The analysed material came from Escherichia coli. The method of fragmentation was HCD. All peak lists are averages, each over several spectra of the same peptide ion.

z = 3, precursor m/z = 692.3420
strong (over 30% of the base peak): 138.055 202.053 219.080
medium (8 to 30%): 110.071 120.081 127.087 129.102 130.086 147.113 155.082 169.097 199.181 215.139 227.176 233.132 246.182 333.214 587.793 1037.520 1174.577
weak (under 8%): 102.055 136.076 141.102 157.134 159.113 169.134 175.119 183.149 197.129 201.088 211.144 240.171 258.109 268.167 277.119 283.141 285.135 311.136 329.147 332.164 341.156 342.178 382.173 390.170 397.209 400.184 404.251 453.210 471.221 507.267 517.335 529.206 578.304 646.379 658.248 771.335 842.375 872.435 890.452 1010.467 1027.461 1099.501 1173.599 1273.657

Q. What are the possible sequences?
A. AM[Oxidation]IEAGAAAVHFEDQ[Deamidated]LASVK
Assignment confidence: firm
Other contenders: none in contention

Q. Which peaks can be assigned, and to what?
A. 219.080: b2, 110.071: Imm-H, 147.113: y1, 155.082: b2-CH4SO, 120.081: Imm-F, 129.102: y1-H2O, 130.086: y1-NH3, 333.214: y3, 1174.577: y10, 1037.520: y9, 246.182: y2, 587.793: y10^2, 404.251: y4, 332.164: b3, 890.452: y8, 771.335: b15-NH3^2, 529.206: int. HFED, 329.147: int. EAGA, 102.055: Imm-E, 258.109: int. EAG, 268.167: b3-CH4SO, 397.209: b4-CH4SO, 517.335: y5, 1273.657: y11, 390.170: int. M[Oxidation]IE, 872.435: y17^2, 646.379: y6

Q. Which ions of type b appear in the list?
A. b2 and b3.

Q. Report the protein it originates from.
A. Isocitrate lyase (aceA, P0A9G6), residues 174 to 193.

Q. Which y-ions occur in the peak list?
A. y1, y2, y3, y4, y5, y6, y8, y9, y10, y11 and y17.